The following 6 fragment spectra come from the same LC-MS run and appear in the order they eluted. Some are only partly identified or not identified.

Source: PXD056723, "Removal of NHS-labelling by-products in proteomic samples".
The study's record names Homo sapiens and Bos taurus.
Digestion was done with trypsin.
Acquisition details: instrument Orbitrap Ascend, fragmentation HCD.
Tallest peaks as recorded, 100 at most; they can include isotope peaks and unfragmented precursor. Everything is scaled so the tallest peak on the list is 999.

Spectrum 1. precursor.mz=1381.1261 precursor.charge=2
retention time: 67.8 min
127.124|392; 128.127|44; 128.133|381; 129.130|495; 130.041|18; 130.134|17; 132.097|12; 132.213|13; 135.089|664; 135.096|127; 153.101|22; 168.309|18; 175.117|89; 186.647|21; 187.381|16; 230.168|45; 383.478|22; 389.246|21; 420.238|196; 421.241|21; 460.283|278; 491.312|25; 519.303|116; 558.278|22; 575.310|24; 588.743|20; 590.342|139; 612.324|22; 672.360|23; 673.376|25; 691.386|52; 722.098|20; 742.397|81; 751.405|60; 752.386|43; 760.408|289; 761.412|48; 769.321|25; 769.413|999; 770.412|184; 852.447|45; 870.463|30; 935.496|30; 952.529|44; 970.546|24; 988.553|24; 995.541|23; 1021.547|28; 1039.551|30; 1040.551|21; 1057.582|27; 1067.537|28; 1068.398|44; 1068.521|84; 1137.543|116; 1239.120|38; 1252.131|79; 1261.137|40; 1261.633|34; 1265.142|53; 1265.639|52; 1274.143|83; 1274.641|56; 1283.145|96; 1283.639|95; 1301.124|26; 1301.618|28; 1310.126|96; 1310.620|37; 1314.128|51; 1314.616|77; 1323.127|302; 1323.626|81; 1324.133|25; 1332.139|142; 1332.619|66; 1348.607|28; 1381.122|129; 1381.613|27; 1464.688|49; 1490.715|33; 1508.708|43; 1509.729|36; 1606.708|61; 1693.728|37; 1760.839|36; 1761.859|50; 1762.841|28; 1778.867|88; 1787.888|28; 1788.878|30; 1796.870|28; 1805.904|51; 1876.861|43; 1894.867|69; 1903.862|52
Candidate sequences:
  [TMTpro]-DVATS[Phospho]PISPTENNTT[Phospho]PPDALTR (favoured, 80%)
  [TMTpro]-DVATS[Phospho]PISPT[Phospho]ENNTTPPDALTR (outside chance, 10%)
  [TMTpro]-DVATS[Phospho]PISPTENNT[Phospho]TPPDALTR (outside chance, 5%)
Localization is not certain.
What each peak is (best match):
reporter: 127.12
reporter: 128.13
reporter: 128.13
reporter: 129.13
reporter: 130.13
y1: 175.12
y3: 389.25
b1: 420.24
b1 13C: 421.24
y4: 460.28
a2: 491.31
b2: 519.30
y5-NH3: 558.28
y5: 575.31
b3: 590.34
y6: 672.36
b4-H2O: 673.38
b4: 691.39
y7-H2O: 751.41
y7-NH3: 752.39
b5-H3PO4: 760.41
b5-H3PO4 13C: 761.41
y7: 769.41
y7 13C: 770.41
y8-H3PO4: 852.45
b7-H3PO4: 970.55
b8-H3PO4: 1057.58
y10-H3PO4: 1067.54
b7: 1068.52
b8-H2O: 1137.54
p-H3PO4^2: 1332.14
p^2: 1381.12
p^2 13C: 1381.61
b11-H2O: 1464.69
y14-H3PO4: 1508.71
y14: 1606.71
y15: 1693.73
b15-H3PO4: 1894.87
y17: 1903.86

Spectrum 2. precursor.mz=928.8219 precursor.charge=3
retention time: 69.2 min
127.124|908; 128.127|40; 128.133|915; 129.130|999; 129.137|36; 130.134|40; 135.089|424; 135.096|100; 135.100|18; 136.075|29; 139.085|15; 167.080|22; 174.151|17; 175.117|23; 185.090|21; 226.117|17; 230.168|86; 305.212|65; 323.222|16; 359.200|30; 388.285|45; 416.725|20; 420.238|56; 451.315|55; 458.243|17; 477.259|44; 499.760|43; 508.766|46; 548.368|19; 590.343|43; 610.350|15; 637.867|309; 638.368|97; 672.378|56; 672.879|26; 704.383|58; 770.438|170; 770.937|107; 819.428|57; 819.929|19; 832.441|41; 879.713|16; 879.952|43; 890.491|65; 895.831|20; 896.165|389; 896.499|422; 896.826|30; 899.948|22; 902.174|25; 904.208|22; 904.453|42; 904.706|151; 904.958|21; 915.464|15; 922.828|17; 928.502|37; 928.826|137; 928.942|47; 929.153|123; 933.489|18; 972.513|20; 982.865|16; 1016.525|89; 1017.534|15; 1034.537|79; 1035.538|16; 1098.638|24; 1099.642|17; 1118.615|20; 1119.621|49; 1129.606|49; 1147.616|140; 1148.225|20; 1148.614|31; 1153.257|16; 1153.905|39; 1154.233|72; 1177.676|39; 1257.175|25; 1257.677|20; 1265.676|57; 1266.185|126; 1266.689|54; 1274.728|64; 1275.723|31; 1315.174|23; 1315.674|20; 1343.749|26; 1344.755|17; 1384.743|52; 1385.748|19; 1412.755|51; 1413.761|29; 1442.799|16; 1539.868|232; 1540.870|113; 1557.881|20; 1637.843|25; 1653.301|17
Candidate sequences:
  [TMTpro]-DGLNQTTIPVS[Phospho]PPSTTK[TMTpro]PSR (secure, 99%)
Modified residues: a TMTpro tag on the N-terminus, phosphorylation on S11 and a TMTpro tag on K17
What each peak is:
reporter: 127.12
reporter: 128.13
reporter: 128.13
reporter: 129.13
reporter: 129.14
reporter: 130.13
int(PS-H2O): 167.08
y1: 175.12
int(PS): 185.09
cleaved tag: 305.21
y3: 359.20
b1: 420.24
b2: 477.26
b3: 590.34
y9^2: 637.87
y9^2 13C: 638.37
y10-H3PO4^2: 672.38
y10-H3PO4^2 13C: 672.88
b4: 704.38
y12-H3PO4^2: 770.44
y12-H3PO4^2 13C: 770.94
y12^2: 819.43
y12^2 13C: 819.93
b5: 832.44
p-H3PO4^3: 896.17
p-H3PO4^3 13C: 896.50
p-H3PO4^3 13C2: 896.83
p-H2O^3: 922.83
p^3: 928.83
p^3 13C: 929.15
b6: 933.49
b7-H2O: 1016.53
b7-H2O 13C: 1017.53
b7: 1034.54
b7 13C: 1035.54
a8: 1119.62
b8-H2O: 1129.61
b8: 1147.62
b8 13C: 1148.61
y8: 1177.68
y9: 1274.73
y9 13C: 1275.72
b10: 1343.75
b10 13C: 1344.76
b11-H3PO4: 1412.76
b11-H3PO4 13C: 1413.76
y12-H3PO4: 1539.87
y12-H3PO4 13C: 1540.87
y12: 1637.84

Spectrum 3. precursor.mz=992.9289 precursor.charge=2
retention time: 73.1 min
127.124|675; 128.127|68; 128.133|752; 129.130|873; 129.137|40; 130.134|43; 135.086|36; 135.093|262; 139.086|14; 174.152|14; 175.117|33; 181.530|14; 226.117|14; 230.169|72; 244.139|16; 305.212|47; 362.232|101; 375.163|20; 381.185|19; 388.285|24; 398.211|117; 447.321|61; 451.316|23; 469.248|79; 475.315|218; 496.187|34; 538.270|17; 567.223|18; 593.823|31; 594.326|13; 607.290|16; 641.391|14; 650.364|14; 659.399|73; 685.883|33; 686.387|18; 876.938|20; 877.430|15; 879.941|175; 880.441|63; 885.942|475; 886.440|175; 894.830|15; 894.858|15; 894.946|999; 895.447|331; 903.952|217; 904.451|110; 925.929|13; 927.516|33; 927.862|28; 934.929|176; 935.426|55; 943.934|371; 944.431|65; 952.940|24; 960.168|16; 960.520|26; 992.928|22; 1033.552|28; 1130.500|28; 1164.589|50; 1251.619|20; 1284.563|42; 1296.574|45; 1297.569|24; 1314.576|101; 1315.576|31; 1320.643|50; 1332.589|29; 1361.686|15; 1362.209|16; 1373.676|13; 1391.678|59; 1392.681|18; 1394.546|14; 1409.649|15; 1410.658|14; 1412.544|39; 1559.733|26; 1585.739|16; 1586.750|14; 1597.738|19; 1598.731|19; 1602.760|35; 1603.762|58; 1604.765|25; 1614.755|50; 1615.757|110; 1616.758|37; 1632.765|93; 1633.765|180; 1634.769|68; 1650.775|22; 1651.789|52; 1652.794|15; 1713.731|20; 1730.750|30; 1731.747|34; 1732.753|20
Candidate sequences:
  [TMTpro]-GLPSPYNMSS[Phospho]APGS[Phospho]R (probable, 95%)
Modified residues: a TMTpro tag on the N-terminus, phosphorylation on S10 and phosphorylation on S14
What each peak is:
reporter: 127.12
reporter: 128.13
reporter: 128.13
reporter: 129.13
reporter: 129.14
reporter: 130.13
y1: 175.12
int(APG): 226.12
y2-H3PO4: 244.14
cleaved tag: 305.21
b1: 362.23
int(PYN): 375.16
y4-H3PO4: 398.21
a2: 447.32
y5-H3PO4: 469.25
b2: 475.32
y4: 496.19
y5: 567.22
b4-H2O: 641.39
b4: 659.40
p-H3PO4^2: 943.93
p-H3PO4^2 13C: 944.43
p^2: 992.93
b7: 1033.55
b8: 1164.59
b9: 1251.62
b10-H3PO4: 1320.64
b11-H3PO4: 1391.68
b11-H3PO4 13C: 1392.68
y13-H3PO4: 1412.54

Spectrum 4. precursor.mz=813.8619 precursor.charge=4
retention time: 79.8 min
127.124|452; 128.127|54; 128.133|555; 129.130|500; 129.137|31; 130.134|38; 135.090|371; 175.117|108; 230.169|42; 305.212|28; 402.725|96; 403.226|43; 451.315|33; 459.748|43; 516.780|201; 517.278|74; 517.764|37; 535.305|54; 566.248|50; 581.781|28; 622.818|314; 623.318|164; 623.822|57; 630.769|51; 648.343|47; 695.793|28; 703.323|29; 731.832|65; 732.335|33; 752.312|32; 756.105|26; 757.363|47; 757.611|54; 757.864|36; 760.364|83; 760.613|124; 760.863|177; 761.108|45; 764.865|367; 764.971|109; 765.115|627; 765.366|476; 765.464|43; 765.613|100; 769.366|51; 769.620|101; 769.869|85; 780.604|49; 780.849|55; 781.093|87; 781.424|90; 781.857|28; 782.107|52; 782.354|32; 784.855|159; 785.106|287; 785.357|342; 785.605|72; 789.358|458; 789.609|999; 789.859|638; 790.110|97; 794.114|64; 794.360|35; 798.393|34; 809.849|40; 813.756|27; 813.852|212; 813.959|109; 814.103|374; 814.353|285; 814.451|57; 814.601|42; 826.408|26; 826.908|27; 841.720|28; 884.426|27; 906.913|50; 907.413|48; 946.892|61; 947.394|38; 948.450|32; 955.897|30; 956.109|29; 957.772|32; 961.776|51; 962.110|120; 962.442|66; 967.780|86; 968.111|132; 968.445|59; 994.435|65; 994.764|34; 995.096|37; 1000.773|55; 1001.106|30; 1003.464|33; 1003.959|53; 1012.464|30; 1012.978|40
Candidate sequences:
  [TMTpro]-TEARS[Phospho]SDEENGPPSS[Phospho]PDLDRIAASMR (uncertain, 40%)
  [TMTpro]-TEARSS[Phospho]DEENGPPSS[Phospho]PDLDRIAASMR (uncertain, 40%)
  [TMTpro]-TEARS[Phospho]SDEENGPPS[Phospho]SPDLDRIAASMR (outside chance, 5%)
  [TMTpro]-TEARSS[Phospho]DEENGPPS[Phospho]SPDLDRIAASMR (outside chance, 5%)
Localization is not certain.
What each peak is (best match):
reporter: 127.12
reporter: 128.13
reporter: 128.13
reporter: 129.13
reporter: 129.14
reporter: 130.13
y1: 175.12
cleaved tag: 305.21
y7^2: 402.73
y7^2 13C: 403.23
b6-H3PO4^2: 459.75
y9^2: 516.78
y9^2 13C: 517.28
b2: 535.31
b7^2: 566.25
b8-H3PO4^2: 581.78
y11^2: 622.82
y11^2 13C: 623.32
y11^2 13C2: 623.82
b8^2: 630.77
y6: 648.34
b10-H3PO4^2: 703.32
b11-H3PO4^2: 731.83
b11-H3PO4^2 13C: 732.34
b10^2: 752.31
p-H3PO4^4: 789.36
p-H3PO4^4 13C: 789.61
p-H3PO4^4 13C2: 789.86
p-H3PO4^4 13C3: 790.11
p^4: 813.85
p^4 13C: 814.10
p^4 13C2: 814.35
p^4 13C3: 814.60
y16-H3PO4^2: 826.41
y16-H3PO4^2 13C: 826.91
b15-H3PO4^2: 955.90
y19-H3PO4^2: 1012.46

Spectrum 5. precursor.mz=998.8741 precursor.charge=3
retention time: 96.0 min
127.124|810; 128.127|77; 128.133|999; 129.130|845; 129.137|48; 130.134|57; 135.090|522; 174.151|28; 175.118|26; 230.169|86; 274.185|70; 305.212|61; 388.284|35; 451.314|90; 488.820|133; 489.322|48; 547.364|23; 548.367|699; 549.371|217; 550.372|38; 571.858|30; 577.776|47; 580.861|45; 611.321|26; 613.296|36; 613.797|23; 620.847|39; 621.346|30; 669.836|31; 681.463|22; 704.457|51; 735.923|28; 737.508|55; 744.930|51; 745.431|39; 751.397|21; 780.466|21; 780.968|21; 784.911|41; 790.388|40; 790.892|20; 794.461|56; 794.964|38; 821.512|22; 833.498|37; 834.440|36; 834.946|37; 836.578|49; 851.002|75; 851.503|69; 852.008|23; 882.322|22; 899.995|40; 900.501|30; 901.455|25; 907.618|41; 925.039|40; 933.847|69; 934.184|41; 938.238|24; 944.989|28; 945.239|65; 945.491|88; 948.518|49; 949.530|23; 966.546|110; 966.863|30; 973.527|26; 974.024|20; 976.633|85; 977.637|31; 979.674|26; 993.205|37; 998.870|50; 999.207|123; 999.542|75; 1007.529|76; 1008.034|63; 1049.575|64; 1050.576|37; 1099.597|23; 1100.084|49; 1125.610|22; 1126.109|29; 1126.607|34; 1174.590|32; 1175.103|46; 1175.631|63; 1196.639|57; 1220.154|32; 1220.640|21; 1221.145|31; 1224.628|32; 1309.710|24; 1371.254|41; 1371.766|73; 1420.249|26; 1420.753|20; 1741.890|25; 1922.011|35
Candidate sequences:
  [TMTpro]-K[TMTpro]VAS[Phospho]PSPSGSVLFTDEGVPK[TMTpro] (secure, 98%)
Modified residues: a TMTpro tag on the N-terminus, a TMTpro tag on K1, phosphorylation on S4 and a TMTpro tag on K20
What each peak is:
reporter: 127.12
reporter: 128.13
reporter: 128.13
reporter: 129.13
reporter: 129.14
reporter: 130.13
cleaved tag: 305.21
y1: 451.31
b4-H3PO4^2: 488.82
b4-H3PO4^2 13C: 489.32
y2: 548.37
y2 13C: 549.37
y2 13C2: 550.37
b6-H3PO4^2: 580.86
b6-H2O^2: 620.85
b6-H2O^2 13C: 621.35
y4: 704.46
b1: 737.51
b10-H3PO4^2: 744.93
b10-H3PO4^2 13C: 745.43
b10-H2O^2: 784.91
b11-H3PO4^2: 794.46
b11-H3PO4^2 13C: 794.96
y5: 833.50
b11-H2O^2: 834.44
b11-H2O^2 13C: 834.95
b2: 836.58
b12-H3PO4^2: 851.00
b12-H3PO4^2 13C: 851.50
b12-H3PO4^2 13C2: 852.01
b12^2: 900.00
b12^2 13C: 900.50
b3: 907.62
y6: 948.52
b13^2: 973.53
b13^2 13C: 974.02
b4-H3PO4: 976.63
b4-H3PO4 13C: 977.64
p-NH3^3: 993.21
p^3: 998.87
p^3 13C: 999.21
p^3 13C2: 999.54
y7: 1049.58
y7 13C: 1050.58
b17-H3PO4^2: 1125.61
b17-H3PO4^2 13C: 1126.11
b17-H3PO4^2 13C2: 1126.61
b17^2: 1174.59
y8: 1196.64
y9: 1309.71

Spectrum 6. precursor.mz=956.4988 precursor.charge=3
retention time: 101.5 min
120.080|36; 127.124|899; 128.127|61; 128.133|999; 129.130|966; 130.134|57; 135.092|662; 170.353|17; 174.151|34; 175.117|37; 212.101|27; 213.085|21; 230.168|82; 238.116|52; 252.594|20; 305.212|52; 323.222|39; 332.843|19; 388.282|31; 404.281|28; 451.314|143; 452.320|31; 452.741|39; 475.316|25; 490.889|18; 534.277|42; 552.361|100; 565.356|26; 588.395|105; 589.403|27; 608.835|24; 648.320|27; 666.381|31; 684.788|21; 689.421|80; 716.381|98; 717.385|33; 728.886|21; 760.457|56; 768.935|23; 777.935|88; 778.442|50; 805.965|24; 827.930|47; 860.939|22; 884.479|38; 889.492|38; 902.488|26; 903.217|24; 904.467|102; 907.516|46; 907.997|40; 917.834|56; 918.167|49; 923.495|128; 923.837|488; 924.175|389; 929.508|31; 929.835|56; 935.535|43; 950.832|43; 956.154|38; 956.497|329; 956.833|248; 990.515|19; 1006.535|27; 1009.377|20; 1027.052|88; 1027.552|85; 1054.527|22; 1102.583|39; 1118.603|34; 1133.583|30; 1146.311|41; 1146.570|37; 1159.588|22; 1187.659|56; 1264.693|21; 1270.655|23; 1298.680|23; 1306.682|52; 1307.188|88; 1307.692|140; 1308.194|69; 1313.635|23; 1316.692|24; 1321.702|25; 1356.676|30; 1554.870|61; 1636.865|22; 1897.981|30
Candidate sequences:
  [TMTpro]-SRESAS[Phospho]PTIPNLDLLEAHTK[TMTpro] (favoured, 75%)
  [TMTpro]-SRES[Phospho]ASPTIPNLDLLEAHTK[TMTpro] (outside chance, 10%)
  [TMTpro]-S[Phospho]RESASPTIPNLDLLEAHTK[TMTpro] (outside chance, 10%)
Localization is not certain.
What each peak is (best match):
reporter: 127.12
reporter: 128.13
reporter: 128.13
reporter: 129.13
reporter: 130.13
int(PN): 212.10
cleaved tag: 305.21
y1: 451.31
y1 13C: 452.32
b6-H3PO4^2: 452.74
y2: 552.36
b9-H2O^2: 648.32
int(PNLDLL): 666.38
y3: 689.42
y4: 760.46
y11-H2O^2: 768.94
y11^2: 777.94
y11^2 13C: 778.44
b13-H3PO4^2: 827.93
b14-H3PO4^2: 884.48
y5: 889.49
b6-H3PO4: 904.47
p-H3PO4^3: 923.84
p-H3PO4^3 13C: 924.18
p-NH3^3: 950.83
p^3: 956.50
p^3 13C: 956.83
b16^2: 1054.53
b8-H3PO4: 1102.58
b9: 1313.64
y11: 1554.87